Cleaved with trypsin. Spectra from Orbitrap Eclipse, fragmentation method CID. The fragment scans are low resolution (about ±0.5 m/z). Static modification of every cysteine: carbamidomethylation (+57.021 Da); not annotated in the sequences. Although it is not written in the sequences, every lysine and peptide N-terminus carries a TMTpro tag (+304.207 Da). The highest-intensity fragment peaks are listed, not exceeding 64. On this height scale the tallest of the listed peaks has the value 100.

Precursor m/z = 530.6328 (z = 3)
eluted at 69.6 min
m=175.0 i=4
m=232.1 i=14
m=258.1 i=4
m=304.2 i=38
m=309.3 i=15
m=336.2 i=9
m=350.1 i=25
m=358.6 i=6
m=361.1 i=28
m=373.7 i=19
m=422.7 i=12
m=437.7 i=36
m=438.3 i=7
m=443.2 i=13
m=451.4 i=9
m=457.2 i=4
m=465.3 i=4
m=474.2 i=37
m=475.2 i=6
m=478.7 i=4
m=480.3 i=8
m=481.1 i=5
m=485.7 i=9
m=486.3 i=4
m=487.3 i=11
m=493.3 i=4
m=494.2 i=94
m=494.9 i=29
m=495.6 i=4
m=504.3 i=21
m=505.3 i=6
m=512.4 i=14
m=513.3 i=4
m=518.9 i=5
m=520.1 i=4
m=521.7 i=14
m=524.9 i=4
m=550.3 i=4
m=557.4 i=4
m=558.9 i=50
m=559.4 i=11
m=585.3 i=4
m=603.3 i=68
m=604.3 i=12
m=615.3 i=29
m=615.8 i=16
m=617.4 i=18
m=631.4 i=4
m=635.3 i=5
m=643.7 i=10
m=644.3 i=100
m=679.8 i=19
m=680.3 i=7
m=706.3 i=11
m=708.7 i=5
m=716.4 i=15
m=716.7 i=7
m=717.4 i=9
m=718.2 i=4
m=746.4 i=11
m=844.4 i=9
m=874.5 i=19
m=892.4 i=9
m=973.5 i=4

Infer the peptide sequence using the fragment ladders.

The precursor appears at m/z 530.6328 with charge 3+; its neutral mass is 1588.877 Da.

From the C-terminus, the y series, with water plus one proton (19.018) as its origin:
y1 175.0: +156.0 = R
y2 232.1: +57.1 = G
y3 361.1: +129.0 = E
y4 474.2: +113.1 = L/I
y5 603.3: +129.1 = E
y6 716.4: +113.1 = L/I
y7 844.4: +128.0 = Q
y8 973.5: +129.1 = E
From the last y ion up to MH+: 616.4 = maybe R + R, after taking off the terminal +304.21

Beginning at a proton (1.007), read the b ions from the N-terminus:
b2 504.3: +503.3 = possibly A + Q, after taking off the terminal +304.21
b3 617.4: +113.1 = L/I
b4 746.4: +129.0 = E
b5 874.5: +128.1 = Q

So far the sequence reads <gap 503.3>LEQLELEGR, with masses in place of the unread parts. L stands for leucine or isoleucine, which have the same mass.

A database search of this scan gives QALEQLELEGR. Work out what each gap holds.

503.3 = (+304.21)-QA (calculated 503.303)
Its calculated mass is 1588.875 Da, and the precursor gives 1588.877.

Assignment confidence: almost certain
Assignments:
175.0 → y1
232.1 → y2
358.6 → y6^2+
361.1 → y3
373.7 → b4^2+
422.7 → y7^2+
437.7 → b5^2+
457.2 → y4-17
474.2 → y4
475.2 → y4 iso1
486.3 → b2-18
487.3 → y8^2+ or b2-17
494.2 → b6^2+
504.3 → b2
505.3 → b2 iso1
558.9 → b7^2+
603.3 → y5
604.3 → y5 iso1
615.3 → b8^2+
617.4 → b3
679.8 → b9^2+
716.4 → y6
746.4 → b4
844.4 → y7
874.5 → b5
973.5 → y8